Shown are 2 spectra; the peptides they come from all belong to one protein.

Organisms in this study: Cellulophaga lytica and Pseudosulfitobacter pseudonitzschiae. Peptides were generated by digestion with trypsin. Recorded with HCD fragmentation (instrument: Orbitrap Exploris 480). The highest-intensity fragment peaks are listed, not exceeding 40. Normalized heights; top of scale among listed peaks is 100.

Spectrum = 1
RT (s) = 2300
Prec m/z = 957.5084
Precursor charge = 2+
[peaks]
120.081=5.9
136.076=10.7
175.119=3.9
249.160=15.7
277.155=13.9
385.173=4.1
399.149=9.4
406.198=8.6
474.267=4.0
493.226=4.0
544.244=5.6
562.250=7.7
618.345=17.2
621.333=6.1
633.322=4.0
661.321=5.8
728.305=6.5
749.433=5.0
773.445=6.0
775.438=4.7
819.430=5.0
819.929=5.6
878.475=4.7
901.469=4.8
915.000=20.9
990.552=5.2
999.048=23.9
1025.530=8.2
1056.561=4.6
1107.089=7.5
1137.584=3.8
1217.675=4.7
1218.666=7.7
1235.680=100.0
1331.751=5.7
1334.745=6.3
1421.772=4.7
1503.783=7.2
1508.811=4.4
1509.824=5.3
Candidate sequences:
1) LYESSVPIFEKFGIER, probability 0.99
Peak identities: 120.081 (imm(F)), 136.076 (imm(Y)), 175.119 (y_1), 249.160 (a_2), 277.155 (b_2), 406.198 (b_3), 474.267 (y_4), 493.226 (b_4), 562.250 (b_5-H2O), 618.345 (y_10^2+), 621.333 (y_5), 661.321 (b_6-H2O), 749.433 (y_6), 819.430 (y_14^2+), 819.929 (y_14^2+ M+1), 878.475 (y_7), 1217.675 (y_10-H2O), 1235.680 (y_10), 1334.745 (y_11), 1421.772 (y_12), 1508.811 (y_13), 1509.824 (y_13 M+1)

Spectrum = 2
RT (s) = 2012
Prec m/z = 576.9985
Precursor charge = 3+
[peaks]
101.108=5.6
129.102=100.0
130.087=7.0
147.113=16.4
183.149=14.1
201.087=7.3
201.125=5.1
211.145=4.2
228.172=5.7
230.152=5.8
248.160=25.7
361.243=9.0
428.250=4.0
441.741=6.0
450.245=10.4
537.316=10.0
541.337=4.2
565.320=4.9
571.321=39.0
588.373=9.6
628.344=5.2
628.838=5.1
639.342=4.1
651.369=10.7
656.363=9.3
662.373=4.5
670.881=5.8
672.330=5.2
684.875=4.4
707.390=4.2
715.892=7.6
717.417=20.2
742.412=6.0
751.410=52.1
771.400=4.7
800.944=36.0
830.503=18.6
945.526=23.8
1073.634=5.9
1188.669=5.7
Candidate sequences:
1) KVAELDKDLENLLTK, probability 0.99
Peak identities: 101.108 (a_1), 129.102 (y_1-H2O), 130.087 (y_1-NH3), 147.113 (y_1), 201.087 (AE internal), 211.145 (b_2-NH3), 228.172 (b_2), 230.152 (y_2-H2O), 248.160 (y_2), 361.243 (y_3), 428.250 (b_4), 450.245 (b_8^2+), 537.316 (y_9^2+), 541.337 (b_5), 571.321 (prec-NH3^3+), 588.373 (y_5), 639.342 (b_6-NH3), 651.369 (y_11^2+), 656.363 (b_6), 684.875 (b_12^2+), 715.892 (y_12^2+), 717.417 (y_6), 742.412 (y_13-H2O^2+), 751.410 (y_13^2+), 800.944 (y_14^2+), 830.503 (y_7), 945.526 (y_8), 1073.634 (y_9)

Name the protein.
Ribonuclease, Rne/Rng family (Celly_1029, F0RE96, Cellulophaga lytica).

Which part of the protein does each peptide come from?
KVAELDKDLENLLTK (197-211), LYESSVPIFEKFGIER (278-293).

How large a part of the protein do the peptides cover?
They cover 31 of 516 residues (6%).